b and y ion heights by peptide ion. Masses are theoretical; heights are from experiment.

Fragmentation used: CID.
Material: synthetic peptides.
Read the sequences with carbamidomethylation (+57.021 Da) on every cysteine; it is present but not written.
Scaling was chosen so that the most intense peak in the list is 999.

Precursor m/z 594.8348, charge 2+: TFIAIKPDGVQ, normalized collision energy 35
246.145 10 y2
249.123 480 b2
303.166 10 y3
362.207 400 b3
414.235 10 y8 2+
418.193 20 y4
433.245 440 b4
470.777 400 y9 2+
472.266 20 b9 2+
515.246 390 y5
521.800 290 b10 2+
544.311 50 y10 2+
546.329 679 b5
643.341 819 y6
674.424 140 b6
756.425 669 y7
771.476 30 b7
827.462 999 y8
886.503 30 b8
940.546 799 y9
943.525 40 b9
1042.593 719 b10

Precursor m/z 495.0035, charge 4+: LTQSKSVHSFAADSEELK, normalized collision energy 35
215.139 71 b2
260.197 143 y2
294.500 48 b8 3+
303.161 238 y5 2+
323.182 24 b6 2+
360.674 285 y6 2+
372.716 166 b7 2+
389.239 262 y3
396.193 285 y7 2+
419.891 285 b12 3+
431.711 24 y8 2+
441.246 95 b8 2+
458.233 999 b13 3+
473.897 48 y13 3+
484.762 71 b9 2+
487.244 119 b14 3+
518.282 333 y4
530.258 48 b15 3+
558.325 119 b5
573.272 48 b16 3+
588.292 95 y16 3+
593.814 690 b11 2+
605.314 476 y5
610.967 119 b17 3+
617.291 24 y11 2+
621.974 333 y17 3+
629.333 619 b12 2+
686.846 690 b13 2+
720.341 309 y6
730.362 119 b14 2+
774.389 48 y14 2+
791.378 48 y7
794.884 24 b15 2+
859.405 71 b16 2+
862.415 24 y8

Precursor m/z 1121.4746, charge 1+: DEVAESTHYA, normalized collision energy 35
390.177 70 y3
415.182 10 b4
491.225 30 y4
544.225 40 b5
578.257 70 y5
707.299 50 y6
732.305 20 b7
778.337 70 y7
869.364 420 b8
877.405 80 y8
1006.448 120 y9
1032.427 999 b9

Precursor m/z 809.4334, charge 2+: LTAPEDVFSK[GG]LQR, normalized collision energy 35
303.178 40 y2
416.262 50 y3
512.271 30 b5
618.323 10 y9 2+
627.298 20 b6
658.399 120 y4
666.849 999 y10 2+
702.367 450 y11 2+
726.367 40 b7
745.432 160 y5
752.891 120 y12 2+
873.435 20 b8
892.500 240 y6
991.568 90 y7
1106.595 60 y8
1202.605 30 b10
1235.638 20 y9
1315.689 40 b11
1332.691 90 y10
1403.728 20 y11
1443.748 40 b12

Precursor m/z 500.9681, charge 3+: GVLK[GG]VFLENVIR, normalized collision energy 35
157.097 50 b2
175.119 50 y1
251.161 10 y4 2+
270.181 50 b3
288.203 130 y2
306.197 10 b5 2+
315.682 40 y5 2+
372.224 130 y6 2+
379.732 20 b6 2+
387.271 40 y3
436.274 70 b7 2+
445.758 200 y7 2+
512.319 70 b4
557.816 30 b9 2+
607.351 120 b10 2+
611.388 100 b5
616.362 340 y9 2+
630.357 160 y5
663.893 100 b11 2+
672.904 999 y10 2+
743.441 100 y6
758.456 60 b6
871.540 30 b7
890.509 10 y7

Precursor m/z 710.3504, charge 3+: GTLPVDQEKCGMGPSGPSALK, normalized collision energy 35
272.160 10 b3
378.716 40 y8 2+
407.227 40 y9 2+
472.747 20 y10 2+
501.258 10 y11 2+
515.319 20 y5
564.771 20 b10 2+
572.340 40 y6
581.273 40 y12 2+
583.309 20 b6
593.282 20 b11 2+
645.321 50 y13 2+
659.372 100 y7
687.313 110 b13 2+
756.425 150 y8
773.871 60 y15 2+
779.355 30 b15 2+
807.866 20 b16 2+
813.446 190 y9
831.385 90 y16 2+
856.393 30 b17 2+
880.919 50 y17 2+
899.909 30 b18 2+
929.445 999 y18 2+
935.427 30 b19 2+
944.487 20 y10
968.505 10 b9
985.987 60 y19 2+
991.969 30 b20 2+
1001.508 30 y11
1316.597 20 b12
1373.619 20 b13

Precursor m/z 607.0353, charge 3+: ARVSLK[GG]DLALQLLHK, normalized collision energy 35
199.132 30 y3 2+
228.146 40 b2
284.172 80 y2
327.214 60 b3
376.245 450 y6 2+
385.238 70 b6 2+
397.256 90 y3
411.763 60 y7 2+
414.246 140 b4
442.751 70 b7 2+
468.305 190 y8 2+
499.293 260 b8 2+
510.340 200 y4
525.819 270 y9 2+
527.330 490 b5
534.812 190 b9 2+
591.354 180 b10 2+
638.398 230 y5
646.888 110 y10 2+
655.383 160 b11 2+
703.430 30 y11 2+
711.925 130 b12 2+
746.946 100 y12 2+
751.482 519 y6
768.467 180 b13 2+
769.468 170 b6
796.480 999 y13 2+
822.520 410 y7
836.996 260 b14 2+
884.495 150 b7
935.604 70 y8
997.579 70 b8
1050.631 70 y9
1068.616 40 b9
1181.700 20 b10

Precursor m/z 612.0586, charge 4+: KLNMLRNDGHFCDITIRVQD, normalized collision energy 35
244.138 20 b4 2+
262.103 20 y2
361.172 20 y3
366.206 20 y6 2+
378.731 20 b6 2+
393.873 20 b10 3+
422.748 40 y7 2+
442.896 40 b11 3+
480.261 10 y8 2+
487.270 140 b4
493.266 120 b8 2+
496.240 150 b12 3+
517.273 120 y4
534.582 999 b13 3+
560.277 40 y9 2+
563.927 160 y14 3+
572.277 250 b14 3+
590.306 360 b10 2+
600.354 170 b5
630.357 220 y5
633.811 40 y10 2+
643.654 20 b16 3+
653.655 50 y16 3+
663.840 120 b11 2+
695.688 40 b17 3+
697.335 40 y17 3+
702.340 10 y11 2+
728.710 270 b18 3+
731.405 819 y6
735.349 270 y18 3+
743.856 20 b12 2+
756.455 20 b6
771.397 280 b19 3+
773.044 769 y19 3+
788.365 30 y13 2+
801.369 390 b13 2+
844.489 160 y7
845.386 90 y14 2+
857.911 70 b14 2+
908.435 40 b15 2+
959.516 150 y8
964.977 10 b16 2+
979.979 20 y16 2+
985.525 10 b8
1119.546 40 y9

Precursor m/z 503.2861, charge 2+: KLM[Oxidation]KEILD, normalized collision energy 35
242.186 70 b2
247.129 279 y2
360.213 46 y3
380.225 256 b6 2+
382.697 93 y6 2+
389.222 349 b3
436.767 999 b7 2+
439.239 93 y7 2+
489.255 186 y4
517.317 93 b4
617.350 163 y5
646.359 139 b5
759.443 511 b6
764.386 209 y6
872.527 46 b7
877.470 325 y7

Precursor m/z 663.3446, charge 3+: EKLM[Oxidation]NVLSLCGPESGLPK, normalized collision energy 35
244.166 290 y2
357.250 60 y3
364.203 120 y7 2+
366.191 20 b6 2+
392.714 130 y8 2+
414.271 80 y4
422.733 40 b7 2+
466.250 50 b8 2+
472.729 330 y9 2+
501.303 100 y5
518.264 20 b4
522.792 140 b9 2+
529.271 140 y10 2+
572.787 210 y11 2+
602.807 470 b10 2+
629.329 150 y12 2+
630.346 60 y6
631.318 240 b11 2+
632.307 60 b5
727.398 310 y7
731.376 100 b6
735.885 50 y14 2+
744.365 50 b13 2+
784.420 719 y8
787.881 40 b14 2+
809.402 20 y15 2+
816.392 60 b15 2+
844.460 130 b7
865.944 100 y16 2+
872.934 999 b16 2+
921.460 20 b17 2+
929.992 10 y17 2+
931.492 80 b8
944.451 460 y9
1044.576 80 b9
1057.535 50 y10
1144.567 90 y11
1204.606 50 b10
1257.651 10 y12
1261.628 40 b11

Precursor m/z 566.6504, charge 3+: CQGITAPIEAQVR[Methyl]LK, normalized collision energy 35
289.096 120 b2
329.224 40 y5 2+
346.118 60 b3
429.264 10 y7 2+
430.314 30 y3
459.202 60 b4
529.382 60 y4
534.332 120 y9 2+
560.250 40 b5
620.375 899 y11 2+
631.287 20 b6
657.441 30 y5
676.917 180 y12 2+
705.427 999 y13 2+
719.877 20 b13 2+
728.478 60 y6
769.457 20 y14 2+
776.419 10 b14 2+
857.520 30 y7
1067.657 20 y9